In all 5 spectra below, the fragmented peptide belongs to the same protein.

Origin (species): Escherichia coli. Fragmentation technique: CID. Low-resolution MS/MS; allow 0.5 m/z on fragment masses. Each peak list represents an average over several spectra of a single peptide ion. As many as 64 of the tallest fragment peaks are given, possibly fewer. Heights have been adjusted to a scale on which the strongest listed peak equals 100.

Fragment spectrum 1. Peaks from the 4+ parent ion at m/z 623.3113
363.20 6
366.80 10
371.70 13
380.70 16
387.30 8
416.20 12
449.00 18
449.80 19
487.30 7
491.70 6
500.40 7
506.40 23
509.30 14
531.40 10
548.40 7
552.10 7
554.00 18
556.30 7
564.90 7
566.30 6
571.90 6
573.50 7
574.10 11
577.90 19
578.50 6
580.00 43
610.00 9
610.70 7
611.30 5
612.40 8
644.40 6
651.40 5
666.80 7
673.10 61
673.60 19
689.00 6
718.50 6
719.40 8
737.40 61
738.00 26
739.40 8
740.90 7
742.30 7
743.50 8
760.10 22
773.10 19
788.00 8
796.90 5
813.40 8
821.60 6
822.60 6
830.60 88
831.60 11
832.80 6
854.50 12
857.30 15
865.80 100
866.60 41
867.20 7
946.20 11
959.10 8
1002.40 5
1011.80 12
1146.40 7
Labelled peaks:
y5: 531.40
y8++: 449.80
y9++: 506.40
y10++: 580.00
y11++: 673.10
y11+++: 449.00
y12++: 737.40
y13++: 773.10
y14++: 830.60
y14+++: 554.00
y15++: 865.80
y16++: 959.10
y17++: 1002.40
b5: 574.10
b6: 760.10
b7++: 416.20
b8: 946.20
b9++: 509.30
b10: 1146.40
b11++: 666.80
b13++: 796.90
y6-NH3: 611.30
b13-H2O++ or y20+++: 788.00
First choice: QVMQSWADAEWFLNRPALAEK
Estimated confidence: high, 99%
Other possibilities: n/a

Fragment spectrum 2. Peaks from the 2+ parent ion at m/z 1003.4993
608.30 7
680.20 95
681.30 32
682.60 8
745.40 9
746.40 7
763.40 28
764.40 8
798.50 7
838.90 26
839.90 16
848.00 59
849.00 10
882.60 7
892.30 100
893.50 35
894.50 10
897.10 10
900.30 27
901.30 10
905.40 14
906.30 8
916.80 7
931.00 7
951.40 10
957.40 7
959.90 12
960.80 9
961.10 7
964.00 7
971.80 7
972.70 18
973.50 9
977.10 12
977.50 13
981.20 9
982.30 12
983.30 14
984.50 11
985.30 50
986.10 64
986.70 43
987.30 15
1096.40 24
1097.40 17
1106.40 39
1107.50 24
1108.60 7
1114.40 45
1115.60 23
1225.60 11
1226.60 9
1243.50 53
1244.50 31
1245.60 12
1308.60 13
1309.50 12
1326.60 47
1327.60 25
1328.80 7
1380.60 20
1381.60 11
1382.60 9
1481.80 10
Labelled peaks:
y5: 680.20
y7: 892.30
y9: 1106.40
y10: 1243.50
y11: 1380.60
y13++: 798.50
y14++: 848.00
y15++: 905.40
b7: 763.40
b8: 900.30
b10: 1114.40
b12: 1326.60
b6-H2O: 608.30
b9-H2O: 983.30
b10-H2O: 1096.40
b12-H2O: 1308.60
y5 isotope: 681.30
b7 isotope: 764.40
b8 isotope: 901.30
y9 isotope: 1107.50
b10 isotope: 1115.60
y10 isotope: 1244.50
b12 isotope: 1327.60
y11 isotope: 1381.60
First choice: PVDVNTHHTLPDFIMNR
Estimated confidence: high, 99%
Other possibilities: n/a

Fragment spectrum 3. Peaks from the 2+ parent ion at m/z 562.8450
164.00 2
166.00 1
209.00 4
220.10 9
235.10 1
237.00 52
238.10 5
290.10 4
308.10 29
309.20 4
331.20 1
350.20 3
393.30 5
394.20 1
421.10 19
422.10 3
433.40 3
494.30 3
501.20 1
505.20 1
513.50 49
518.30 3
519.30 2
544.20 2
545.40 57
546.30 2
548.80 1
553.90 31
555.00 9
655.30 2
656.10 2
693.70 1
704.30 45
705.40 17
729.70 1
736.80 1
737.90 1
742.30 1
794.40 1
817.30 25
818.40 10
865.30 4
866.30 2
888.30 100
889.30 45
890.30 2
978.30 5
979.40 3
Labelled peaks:
y4: 494.30
y6: 704.30
y7: 817.30
y8: 888.30
y9++: 513.50
b2: 237.00
b3: 308.10
b4: 421.10
b5: 518.30
b8: 865.30
b9: 978.30
b3-H2O: 290.10
a2: 209.00
a4: 393.30
p-H2O++: 553.90
b4 isotope: 422.10
y6 isotope: 705.40
y7 isotope: 818.40
b8 isotope: 866.30
y8 isotope: 889.30
b9 isotope: 979.40
First choice: VHAIPLYAIK
Estimated confidence: high, 99%
Other possibilities: n/a

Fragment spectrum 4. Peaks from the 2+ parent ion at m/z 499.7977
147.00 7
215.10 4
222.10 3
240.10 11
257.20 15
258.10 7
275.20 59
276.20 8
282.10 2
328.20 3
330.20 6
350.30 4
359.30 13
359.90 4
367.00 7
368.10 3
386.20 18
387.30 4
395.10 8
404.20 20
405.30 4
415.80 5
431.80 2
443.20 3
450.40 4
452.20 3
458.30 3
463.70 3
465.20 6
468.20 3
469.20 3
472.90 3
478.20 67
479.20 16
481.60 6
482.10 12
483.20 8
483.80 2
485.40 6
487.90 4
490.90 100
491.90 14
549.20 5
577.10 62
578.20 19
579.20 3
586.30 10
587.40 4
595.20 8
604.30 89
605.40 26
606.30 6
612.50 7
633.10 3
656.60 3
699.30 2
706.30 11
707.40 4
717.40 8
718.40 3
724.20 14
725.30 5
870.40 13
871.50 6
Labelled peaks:
y1: 147.00
y2: 275.20
y3: 404.20
y5: 604.30
y6: 717.40
y6++: 359.30
b3: 282.10
b4: 395.10
b6: 595.20
b7: 724.20
y2-H2O: 257.20
y3-H2O: 386.20
y5-H2O: 586.30
y6-H2O: 699.30
y8-NH3: 870.40
b5-H2O: 478.20
b7-H2O: 706.30
p-H2O++: 490.90
y3 isotope: 405.30
y5 isotope: 605.40
y6 isotope: 718.40
b7 isotope: 725.30
y8-NH3 isotope: 871.50
First choice: Q(pyro)GLLTVEKK
Estimated confidence: high, 99%
Other possibilities: n/a

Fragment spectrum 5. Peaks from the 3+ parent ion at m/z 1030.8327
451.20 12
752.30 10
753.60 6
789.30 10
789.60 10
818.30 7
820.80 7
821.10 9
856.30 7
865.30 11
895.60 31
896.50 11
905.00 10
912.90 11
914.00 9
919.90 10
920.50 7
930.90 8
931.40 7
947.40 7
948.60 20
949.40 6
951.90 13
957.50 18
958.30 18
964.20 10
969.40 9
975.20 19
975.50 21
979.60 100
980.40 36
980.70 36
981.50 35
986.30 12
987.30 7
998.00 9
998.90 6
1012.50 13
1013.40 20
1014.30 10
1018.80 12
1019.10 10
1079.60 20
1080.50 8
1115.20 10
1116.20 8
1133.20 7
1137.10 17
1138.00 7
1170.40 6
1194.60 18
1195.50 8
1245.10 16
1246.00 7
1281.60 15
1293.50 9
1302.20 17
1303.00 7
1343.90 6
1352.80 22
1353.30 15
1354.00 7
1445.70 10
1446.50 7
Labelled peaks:
y7: 752.30
y8: 865.30
y14++: 789.60
y16++: 895.60
y17++: 930.90
y18++: 979.60
y20++: 1079.60
y21++: 1137.10
y22++: 1194.60
y23++: 1245.10
y24++: 1302.20
y25++: 1352.80
y27++: 1445.70
y27+++: 964.20
y28+++: 998.00
b8: 818.30
b22++: 1170.40
b26+++: 919.90
b18-H2O++: 920.50
First choice: VTGETNTDDLSPAPDAWSRPDIPLHALAM
Estimated confidence: high, 99%
Other possibilities: n/a

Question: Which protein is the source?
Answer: Aconitate hydratase B (acnB, P36683).

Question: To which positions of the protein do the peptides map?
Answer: QVMQSWADAEWFLNRPALAEK (145-165), VTGETNTDDLSPAPDAWSRPDIPLHALAM (173-201), PVDVNTHHTLPDFIMNR (451-467), VHAIPLYAIK (550-559), QGLLTVEKK (560-568).

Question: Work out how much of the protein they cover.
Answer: The sequence coverage is 86 of 865 residues, equal to 10%.